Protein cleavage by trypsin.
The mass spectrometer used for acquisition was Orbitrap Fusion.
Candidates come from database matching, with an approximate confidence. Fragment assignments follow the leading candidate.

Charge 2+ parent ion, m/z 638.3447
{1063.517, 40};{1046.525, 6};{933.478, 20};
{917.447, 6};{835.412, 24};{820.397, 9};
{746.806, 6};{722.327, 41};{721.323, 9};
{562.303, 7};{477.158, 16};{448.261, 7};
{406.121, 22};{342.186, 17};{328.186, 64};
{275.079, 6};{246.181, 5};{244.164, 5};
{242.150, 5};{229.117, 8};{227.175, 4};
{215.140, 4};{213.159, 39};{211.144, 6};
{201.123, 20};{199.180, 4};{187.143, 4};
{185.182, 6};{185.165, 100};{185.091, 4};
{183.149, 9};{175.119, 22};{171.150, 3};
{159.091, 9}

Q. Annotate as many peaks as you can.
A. 246.181: y2; 448.261: y4; 562.303: y5; 722.327: y6; 835.412: y7; 1063.517: y9; 213.159: b2; 328.186: b3; 185.165: a2; 199.180: internal LI-CO; 201.123: internal DL-CO; 227.175: internal LI; 229.117: internal DL; 275.079: internal C[+57.0215]N; 406.121: internal C[+57.0215]NM; 477.158: internal C[+57.0215]NMA

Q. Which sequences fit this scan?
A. LVDLIC[+57.0215]NMAVK (confident, 99%)